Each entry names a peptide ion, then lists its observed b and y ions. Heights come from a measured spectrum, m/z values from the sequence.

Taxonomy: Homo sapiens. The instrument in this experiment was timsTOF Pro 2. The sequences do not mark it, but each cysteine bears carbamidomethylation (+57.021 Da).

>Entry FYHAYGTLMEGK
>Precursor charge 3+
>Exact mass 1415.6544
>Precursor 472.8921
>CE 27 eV
204.134/100 y2
333.177/80 y3
448.198/51 b3
464.217/86 y4
519.235/43 b4
553.769/77 y10(2+)
577.301/60 y5
607.271/53 b10(2+)
635.300/36 y11(2+)
678.349/12 y6
735.371/63 y7
739.320/46 b6
840.367/12 b7
898.434/17 y8

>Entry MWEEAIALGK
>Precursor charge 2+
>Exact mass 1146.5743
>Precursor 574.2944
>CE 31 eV
317.218/58 y3
318.127/100 b2
388.255/36 y4
447.170/69 b3
501.340/31 y5
572.377/32 y6
576.212/19 b4
647.249/30 b5
701.419/48 y7
760.333/10 b6
830.462/35 y8
831.371/21 b7
1016.541/40 y9

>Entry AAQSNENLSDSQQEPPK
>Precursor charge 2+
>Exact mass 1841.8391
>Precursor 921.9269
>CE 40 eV
271.140/46 b3
341.218/100 y3
358.172/78 b4
470.261/38 y4
472.215/60 b5
598.320/64 y5
601.258/67 b6
715.301/50 b7
726.378/61 y6
813.410/32 y7
828.385/86 b8
915.417/35 b9
928.437/35 y8
1015.469/14 y9
1128.553/31 y10
1242.596/58 y11
1371.639/47 y12

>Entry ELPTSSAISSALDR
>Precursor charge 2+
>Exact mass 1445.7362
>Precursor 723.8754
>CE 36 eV
243.134/40 b2
290.146/16 y2
340.187/30 b3
441.234/54 b4
474.267/100 y4
528.266/70 b5
561.299/17 y5
648.331/93 y6
761.415/31 y7
832.452/40 y8
919.484/14 y9
1006.516/14 y10
1107.564/39 y11
1204.617/14 y12

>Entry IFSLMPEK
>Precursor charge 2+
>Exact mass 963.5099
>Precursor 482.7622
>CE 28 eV
261.160/18 b2
276.155/14 y2
348.192/40 b3
373.208/100 y3
504.249/38 y4
617.333/14 y5
704.365/95 y6
851.433/37 y7

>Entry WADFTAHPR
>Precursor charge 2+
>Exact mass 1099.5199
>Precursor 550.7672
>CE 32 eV
480.268/55 y4
581.315/76 y5
728.384/65 y6
829.363/55 b7
843.411/76 y7
914.448/100 y8

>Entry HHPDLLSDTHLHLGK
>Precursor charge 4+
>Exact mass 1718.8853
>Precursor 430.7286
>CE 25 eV
275.125/50 b2
403.238/70 y7(2+)
454.277/52 y4
487.205/65 b4
504.267/61 y9(2+)
560.809/87 y10(2+)
600.289/19 b5
702.344/100 b12(2+)
920.495/98 y8

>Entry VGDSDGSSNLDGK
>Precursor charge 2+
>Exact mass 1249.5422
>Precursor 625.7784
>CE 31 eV
272.124/28 b3
359.156/81 b4
432.245/49 y4
546.288/40 y5
633.320/100 y6
720.352/21 y7
777.374/96 y8
892.401/23 y9
979.433/43 y10
1094.460/25 y11
1151.481/42 y12

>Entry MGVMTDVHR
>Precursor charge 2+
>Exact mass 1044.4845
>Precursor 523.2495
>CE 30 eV
288.138/7 b3
312.178/15 y2
411.246/39 y3
419.178/20 b4
520.226/17 b5
526.273/19 y4
627.321/87 y5
758.361/100 y6
857.430/20 y7
914.451/70 y8